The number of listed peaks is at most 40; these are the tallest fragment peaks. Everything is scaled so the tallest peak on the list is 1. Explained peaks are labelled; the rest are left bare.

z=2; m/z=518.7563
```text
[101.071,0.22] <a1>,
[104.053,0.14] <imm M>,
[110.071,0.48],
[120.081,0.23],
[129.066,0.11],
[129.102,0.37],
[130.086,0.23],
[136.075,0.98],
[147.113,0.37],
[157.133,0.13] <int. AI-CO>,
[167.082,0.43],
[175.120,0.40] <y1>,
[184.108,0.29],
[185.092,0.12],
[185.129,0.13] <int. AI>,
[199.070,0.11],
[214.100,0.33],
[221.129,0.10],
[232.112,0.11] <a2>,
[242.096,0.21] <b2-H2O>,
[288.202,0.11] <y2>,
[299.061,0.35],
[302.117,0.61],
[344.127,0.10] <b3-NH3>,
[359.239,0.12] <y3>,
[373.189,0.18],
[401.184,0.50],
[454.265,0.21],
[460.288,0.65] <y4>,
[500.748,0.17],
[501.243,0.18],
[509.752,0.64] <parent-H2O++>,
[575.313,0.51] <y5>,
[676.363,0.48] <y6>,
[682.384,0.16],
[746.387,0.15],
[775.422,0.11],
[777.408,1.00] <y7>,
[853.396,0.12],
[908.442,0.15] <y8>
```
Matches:
1. QMTTDTAIR (very strong, 99%)
Elemental formula: C41H73N13O16S | Calculated monoisotopic mass: 1035.5019 Da | Mass error: -3.7 ppm | Explained intensity: 43% | Cleavages seen: 8 of 8 | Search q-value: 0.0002 | Source protein: Protein-arginine N-methyltransferase (CAALFM_C203130WA, A0A1D8PGT0) | Residues: 129-137

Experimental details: Digestion was done with trypsin. Frag. method: HCD.